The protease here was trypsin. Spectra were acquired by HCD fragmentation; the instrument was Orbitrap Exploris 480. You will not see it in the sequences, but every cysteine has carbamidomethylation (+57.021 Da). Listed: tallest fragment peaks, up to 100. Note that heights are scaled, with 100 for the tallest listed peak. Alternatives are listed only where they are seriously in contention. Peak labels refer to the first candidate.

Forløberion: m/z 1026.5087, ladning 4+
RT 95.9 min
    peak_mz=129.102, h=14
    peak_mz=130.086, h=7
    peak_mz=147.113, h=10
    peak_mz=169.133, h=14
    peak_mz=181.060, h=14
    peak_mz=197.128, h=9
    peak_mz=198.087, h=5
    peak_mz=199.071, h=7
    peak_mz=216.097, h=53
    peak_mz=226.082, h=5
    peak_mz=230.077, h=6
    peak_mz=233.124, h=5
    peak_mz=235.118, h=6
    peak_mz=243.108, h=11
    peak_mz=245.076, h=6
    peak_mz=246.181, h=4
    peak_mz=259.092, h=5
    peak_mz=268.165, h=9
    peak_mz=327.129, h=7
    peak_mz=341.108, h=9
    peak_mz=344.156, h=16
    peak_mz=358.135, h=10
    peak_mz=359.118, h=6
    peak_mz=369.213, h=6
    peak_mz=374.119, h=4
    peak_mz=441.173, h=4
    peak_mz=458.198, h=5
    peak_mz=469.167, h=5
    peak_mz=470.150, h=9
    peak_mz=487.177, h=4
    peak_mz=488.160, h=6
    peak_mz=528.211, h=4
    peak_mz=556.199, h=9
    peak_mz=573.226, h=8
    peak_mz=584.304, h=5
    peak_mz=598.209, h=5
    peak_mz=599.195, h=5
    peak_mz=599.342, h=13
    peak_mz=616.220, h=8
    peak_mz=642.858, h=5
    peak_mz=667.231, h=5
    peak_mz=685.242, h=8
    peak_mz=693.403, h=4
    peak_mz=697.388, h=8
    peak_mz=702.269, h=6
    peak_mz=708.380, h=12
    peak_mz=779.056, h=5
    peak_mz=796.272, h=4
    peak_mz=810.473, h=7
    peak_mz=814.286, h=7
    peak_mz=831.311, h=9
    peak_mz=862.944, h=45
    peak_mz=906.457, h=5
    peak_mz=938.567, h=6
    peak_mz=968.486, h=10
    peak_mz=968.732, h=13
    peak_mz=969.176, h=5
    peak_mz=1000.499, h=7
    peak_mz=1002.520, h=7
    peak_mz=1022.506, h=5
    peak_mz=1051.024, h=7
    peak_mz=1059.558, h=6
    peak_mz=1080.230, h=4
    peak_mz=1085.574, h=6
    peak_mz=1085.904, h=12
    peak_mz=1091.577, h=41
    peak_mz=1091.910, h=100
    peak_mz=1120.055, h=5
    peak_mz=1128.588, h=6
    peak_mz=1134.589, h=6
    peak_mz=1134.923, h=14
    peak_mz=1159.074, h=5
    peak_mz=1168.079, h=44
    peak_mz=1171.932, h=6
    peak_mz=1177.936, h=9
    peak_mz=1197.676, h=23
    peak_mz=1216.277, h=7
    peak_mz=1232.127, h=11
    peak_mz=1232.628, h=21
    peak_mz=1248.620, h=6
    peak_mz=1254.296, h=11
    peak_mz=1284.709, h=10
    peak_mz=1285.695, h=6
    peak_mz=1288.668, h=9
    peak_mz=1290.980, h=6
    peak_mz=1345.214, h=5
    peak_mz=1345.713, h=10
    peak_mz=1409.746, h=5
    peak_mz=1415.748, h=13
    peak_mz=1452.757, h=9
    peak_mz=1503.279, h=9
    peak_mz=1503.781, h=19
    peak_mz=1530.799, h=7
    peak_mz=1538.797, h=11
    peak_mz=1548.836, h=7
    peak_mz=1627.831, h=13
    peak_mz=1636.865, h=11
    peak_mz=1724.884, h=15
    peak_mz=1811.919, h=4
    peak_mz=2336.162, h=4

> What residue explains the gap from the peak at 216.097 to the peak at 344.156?
The two peaks differ by 128.059; this matches glutamine (Q), residue mass 128.059.

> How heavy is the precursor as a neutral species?
It comes to 4102.006 Da, via (m/z − 1.00728) × 4.

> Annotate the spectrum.
147.113  y1 +K
246.181  y2 +V
693.403  y5 +RQY
1197.676  y9
599.342  y9^2
1284.709  y10 +S
642.858  y10^2
1415.748  y11 +M
708.380  y11^2
1627.831  y13 +PD
1724.884  y14 +P
862.944  y14^2
1811.919  y15 +S
906.457  y15^2
1000.499  y17^2 +TS
1051.024  y18^2 +T
1168.079  y20^2 +PH
779.056  y20^3
1232.127  y21^2 +K
1288.668  y22^2 +L
1345.214  y23^2 +L
1452.757  y25^2 +SQ
1503.279  y26^2 +T
1002.520  y26^3
1538.797  y27^2 +A
1636.865  y29^2 +PV
1091.577  y29^3
1134.589  y30^3 +E
216.097  b2 +SQ
344.156  b3 +Q
458.198  b4 +N
573.226  b5 +D
702.269  b6 +E
831.311  b7 +E
129.102  y1-H2O
130.086  y1-NH3
1159.074  y20-H2O^2
198.087  b2-H2O
199.071  b2-NH3
327.129  b3-NH3
441.173  b4-NH3
556.199  b5-NH3
685.242  b6-NH3
814.286  b7-NH3
169.133  int(PV-CO)
197.128  int(PV)
230.077  int(ND)
235.118  int(PH)
243.108  int(QN)
245.076  int(DE)
259.092  int(EE)
268.165  int(PVA)
341.108  int(NDE-H2O)
358.135  int(QND)
359.118  int(NDE)
369.213  int(PVAT)
374.119  int(DEE)
487.177  int(QNDE)
488.160  int(NDEE)
528.211  int(PPDMS)
584.304  int(PVATSQ)
1091.910  y29^3+i
1134.923  y30^3+i
1232.628  y21^2+i
1345.713  y23^2+i
1503.781  y26^2+i

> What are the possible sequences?
SQQNDEEPVATSQLLKPHTTSSPPDMSPFFLRQYVK 99%

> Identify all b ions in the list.
b2, b3, b4, b5, b6 and b7.

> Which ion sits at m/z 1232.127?
The peak at m/z 1232.127 belongs to y21^2, i.e. the last 21 residues (KPHTTSSPPDMSPFFLRQYVK), charge 2+.

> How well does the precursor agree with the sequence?
The calculated m/z comes out at 1026.5099, for an error of -1.2 ppm.

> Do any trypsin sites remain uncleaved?
1 found, after R32.